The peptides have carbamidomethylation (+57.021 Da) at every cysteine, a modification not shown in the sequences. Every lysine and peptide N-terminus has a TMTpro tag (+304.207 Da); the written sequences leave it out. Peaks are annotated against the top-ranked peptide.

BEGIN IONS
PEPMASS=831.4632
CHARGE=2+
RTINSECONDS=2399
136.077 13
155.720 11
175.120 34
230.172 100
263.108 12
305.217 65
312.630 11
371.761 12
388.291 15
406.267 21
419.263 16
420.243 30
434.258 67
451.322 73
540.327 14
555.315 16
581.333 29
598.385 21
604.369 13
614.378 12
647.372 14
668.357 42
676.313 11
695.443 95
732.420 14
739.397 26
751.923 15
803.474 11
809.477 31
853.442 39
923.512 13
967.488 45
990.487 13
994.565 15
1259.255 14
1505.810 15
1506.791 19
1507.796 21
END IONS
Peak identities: 305.217: intact tag; 406.267: a(1); 434.258: b(1); 451.322: y(1); 581.333: b(2); 598.385: y(2); 668.357: b(3); 695.443: y(3); 739.397: b(4); 809.477: y(4); 853.442: b(5); 923.512: y(5); 967.488: b(6); 994.565: y(6)
Potential peptides:
* EFSANNPFK (firm, 99%)
Mods: only the fixed ones; Calculated mass: 1660.9070 Da; Mass error: +2.9 ppm; Share of listed intensity explained: 56%; Backbone bonds with an ion: 8 of 8; Precursor neutral mass: 1660.912 Da; Order taken from the database: none

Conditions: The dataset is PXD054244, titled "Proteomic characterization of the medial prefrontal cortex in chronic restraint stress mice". The sample derives from Mus musculus. The sample: material: medial prefrontal cortex. Enzymatic digestion was performed using trypsin. Mass spectrometer: Orbitrap Fusion Lumos.